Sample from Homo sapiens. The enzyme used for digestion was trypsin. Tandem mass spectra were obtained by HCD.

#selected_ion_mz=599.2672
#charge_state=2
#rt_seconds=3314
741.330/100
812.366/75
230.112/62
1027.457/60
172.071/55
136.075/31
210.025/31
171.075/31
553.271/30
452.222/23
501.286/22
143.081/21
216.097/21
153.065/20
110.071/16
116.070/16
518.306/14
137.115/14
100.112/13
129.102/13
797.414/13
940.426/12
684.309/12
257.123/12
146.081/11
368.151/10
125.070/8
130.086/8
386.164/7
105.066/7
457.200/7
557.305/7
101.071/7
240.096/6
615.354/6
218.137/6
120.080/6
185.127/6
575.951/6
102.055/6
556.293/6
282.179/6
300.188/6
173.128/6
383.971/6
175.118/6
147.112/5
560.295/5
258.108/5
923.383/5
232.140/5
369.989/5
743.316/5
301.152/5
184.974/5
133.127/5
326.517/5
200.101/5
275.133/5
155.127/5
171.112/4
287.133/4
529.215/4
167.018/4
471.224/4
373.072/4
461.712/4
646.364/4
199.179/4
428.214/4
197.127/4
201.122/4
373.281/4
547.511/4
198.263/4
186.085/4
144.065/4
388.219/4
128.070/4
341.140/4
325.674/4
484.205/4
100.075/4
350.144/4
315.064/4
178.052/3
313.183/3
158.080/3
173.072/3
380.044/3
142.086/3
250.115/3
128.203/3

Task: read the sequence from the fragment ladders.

Taking the precursor at m/z 599.2672 with its charge of 2+, we get a neutral mass of 1196.520 Da.

y series from the C-terminal end, starting value H2O + H+ (19.018):
y1 175.118: +156.100 = R
y2 232.140: +57.022 = G
y4 452.222: +220.082 = a gap that may be G + Y (this step gives no order)
y5 553.271: +101.049 = T
y6 684.309: +131.038 = M
y7 741.330: +57.021 = G
y8 812.366: +71.036 = A
y9 940.426: +128.060 = Q
y10 1027.457: +87.031 = S
Last y ion to MH+: 170.07 = residues left unassigned

For the b series, read from the N-terminus and start from a proton (1.007):
b(n) 171.075: +170.068 = residues left unassigned
b(n) 258.108: +87.033 = S
b(n) 386.164: +128.056 = Q
b(n) 457.200: +71.036 = A

That gives {170.068}SQAGMT{220.082}GR; these steps do not settle the rest.

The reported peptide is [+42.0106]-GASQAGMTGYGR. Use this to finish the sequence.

- [+42.0106]-GA: calculated 170.069, observed 170.068
- GY: calculated 220.085, observed 220.082
Total: 1196.524 Da calculated, 1196.520 Da from the precursor.

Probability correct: 99%
Peaks accounted for:
- 175.118: y1
- 232.140: y2
- 452.222: y4
- 553.271: y5
- 684.309: y6
- 741.330: y7
- 812.366: y8
- 940.426: y9
- 1027.457: y10
- 171.075: b2
- 258.108: b3
- 386.164: b4
- 457.200: b5
- 461.712: y9-H2O²⁺
- 153.065: b2-H2O
- 240.096: b3-H2O
- 368.151: b4-H2O
- 143.081: a2
- 230.112: a3
- 200.101: internal-QA
- 216.097: internal-SQ
- 257.123: internal-QAG
- 287.133: internal-ASQ
- 101.071: imm Q
- 136.075: imm Y